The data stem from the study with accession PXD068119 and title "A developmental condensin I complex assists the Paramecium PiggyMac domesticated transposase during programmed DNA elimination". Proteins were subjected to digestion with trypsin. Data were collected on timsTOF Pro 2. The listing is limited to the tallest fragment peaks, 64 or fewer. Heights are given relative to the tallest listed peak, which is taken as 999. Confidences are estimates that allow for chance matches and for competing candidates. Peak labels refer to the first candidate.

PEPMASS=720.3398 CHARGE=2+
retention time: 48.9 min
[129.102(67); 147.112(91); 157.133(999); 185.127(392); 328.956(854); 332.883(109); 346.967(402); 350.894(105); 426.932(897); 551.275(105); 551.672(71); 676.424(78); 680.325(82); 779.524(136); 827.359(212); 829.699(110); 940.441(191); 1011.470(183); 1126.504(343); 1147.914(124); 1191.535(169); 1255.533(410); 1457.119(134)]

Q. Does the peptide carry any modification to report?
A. Reportable modification: yes; oxidation on M7.

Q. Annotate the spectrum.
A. 147.11 is y1 +K, 551.28 is y4 +EQF, 680.33 is y5 +E, 827.36 is y6 +M[Oxidation], 940.44 is y7 +I, 1011.47 is y8 +A, 1126.50 is y9 +D, 1255.53 is y10 +E, 185.13 is b2 +AI, 129.10 is y1-H2O, 157.13 is a2

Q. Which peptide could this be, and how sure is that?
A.
  AIEDAIM[Oxidation]EEQFK: secure, 99%